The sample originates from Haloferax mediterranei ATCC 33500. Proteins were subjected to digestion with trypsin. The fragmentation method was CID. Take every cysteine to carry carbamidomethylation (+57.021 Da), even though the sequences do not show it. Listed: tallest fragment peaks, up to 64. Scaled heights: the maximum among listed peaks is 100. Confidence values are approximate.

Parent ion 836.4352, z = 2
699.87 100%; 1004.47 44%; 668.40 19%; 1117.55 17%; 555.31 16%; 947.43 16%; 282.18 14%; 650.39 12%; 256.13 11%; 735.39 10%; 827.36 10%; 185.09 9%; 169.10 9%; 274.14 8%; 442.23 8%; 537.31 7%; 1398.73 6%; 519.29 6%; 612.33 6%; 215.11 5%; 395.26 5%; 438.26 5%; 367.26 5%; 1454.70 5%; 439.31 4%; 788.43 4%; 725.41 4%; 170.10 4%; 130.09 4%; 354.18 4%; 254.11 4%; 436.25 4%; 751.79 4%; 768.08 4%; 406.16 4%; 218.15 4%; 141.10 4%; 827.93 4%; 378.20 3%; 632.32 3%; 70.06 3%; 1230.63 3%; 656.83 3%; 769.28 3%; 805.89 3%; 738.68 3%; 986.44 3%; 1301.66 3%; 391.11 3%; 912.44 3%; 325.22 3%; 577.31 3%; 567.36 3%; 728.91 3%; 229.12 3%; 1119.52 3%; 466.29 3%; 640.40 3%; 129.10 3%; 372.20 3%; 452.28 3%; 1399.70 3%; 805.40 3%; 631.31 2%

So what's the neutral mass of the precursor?
1670.856 Da, calculated as (m/z − 1.00728) × 2.

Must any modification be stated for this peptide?
No, nothing to report.

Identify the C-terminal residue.
Residue: lysine (K).

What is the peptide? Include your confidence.
TTAPALIGPDGTMLDAK - firm, 99%

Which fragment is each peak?
  699.87 y14^2+
  1004.47 y10
  668.40 b7
  1117.55 y11
  555.31 b6
  947.43 y9
  282.18 int. PAL
  650.39 b7-18
  256.13 b3-18
  735.39 y15^2+
  185.09 b2-18
  169.10 int. AP
  274.14 b3
  442.23 b5
  537.31 b6-18
  1398.73 y14
  395.26 int. PALI
  1454.70 b15
  725.41 b8
  130.09 y1-17
  218.15 y2
  141.10 int. AP-28
  827.93 prec-17^2+
  70.06 imm. P
  1230.63 y12
  1301.66 y13
  577.31 y5
  640.40 a7
  129.10 y1-18

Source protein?
Dimethyl sulfoxide reductase (dmsA, I3R6N6), residues 313 to 329.